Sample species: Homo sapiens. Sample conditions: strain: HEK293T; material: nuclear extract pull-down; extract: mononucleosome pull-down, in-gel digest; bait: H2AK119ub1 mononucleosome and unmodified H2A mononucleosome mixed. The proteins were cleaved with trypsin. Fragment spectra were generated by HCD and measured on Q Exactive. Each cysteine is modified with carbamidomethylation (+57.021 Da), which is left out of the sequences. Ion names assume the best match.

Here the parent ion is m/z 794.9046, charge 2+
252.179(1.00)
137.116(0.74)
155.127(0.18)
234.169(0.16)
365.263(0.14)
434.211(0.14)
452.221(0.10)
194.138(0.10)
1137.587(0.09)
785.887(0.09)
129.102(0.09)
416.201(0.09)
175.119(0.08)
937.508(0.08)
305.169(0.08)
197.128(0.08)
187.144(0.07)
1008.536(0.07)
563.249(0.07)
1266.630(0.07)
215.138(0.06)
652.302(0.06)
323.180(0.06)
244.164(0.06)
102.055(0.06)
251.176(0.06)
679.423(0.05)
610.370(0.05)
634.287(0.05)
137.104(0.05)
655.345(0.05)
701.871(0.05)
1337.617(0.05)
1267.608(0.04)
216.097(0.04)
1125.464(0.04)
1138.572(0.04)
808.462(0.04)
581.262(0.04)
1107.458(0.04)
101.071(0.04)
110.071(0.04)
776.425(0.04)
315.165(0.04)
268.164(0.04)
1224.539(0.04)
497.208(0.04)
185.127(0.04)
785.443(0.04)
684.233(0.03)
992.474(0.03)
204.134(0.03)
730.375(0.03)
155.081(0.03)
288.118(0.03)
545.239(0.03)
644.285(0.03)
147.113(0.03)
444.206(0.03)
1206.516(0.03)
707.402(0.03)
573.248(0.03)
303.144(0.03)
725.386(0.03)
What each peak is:
155.127	y1
252.179	y2
365.263	y3
679.423	y6
808.462	y7
937.508	y8
1008.536	y9
1137.587	y10
1266.630	y11
701.871	y12++
730.375	y13++
323.180	b3
452.221	b4
581.262	b5
652.302	b6
1125.464	b10
563.249	b10++
1224.539	b11
1337.617	b12
137.116	y1-H2O
234.169	y2-H2O
305.169	b3-H2O
434.211	b4-H2O
634.287	b6-H2O
497.208	b9-H2O++
1107.458	b10-H2O
1206.516	b11-H2O
102.055	a1
785.887	precursor-H2O++
194.138	GK[Label:13C(6)15N(2)] internal
216.097	TN internal
315.165	TNV internal
444.206	ETNV internal
Best hit: EGK[Label:13C(6)15N(2)]EEAEETNVLPK[Label:13C(6)15N(2)]
How sure: firm
Lower-ranked matches: nothing close
Calculated monoisotopic mass: 1587.7963 Da | Mass error: -1.0 ppm | Share of listed intensity explained: 73% | Bonds covered: 12 of 13 | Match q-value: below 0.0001 | Taxon: Homo sapiens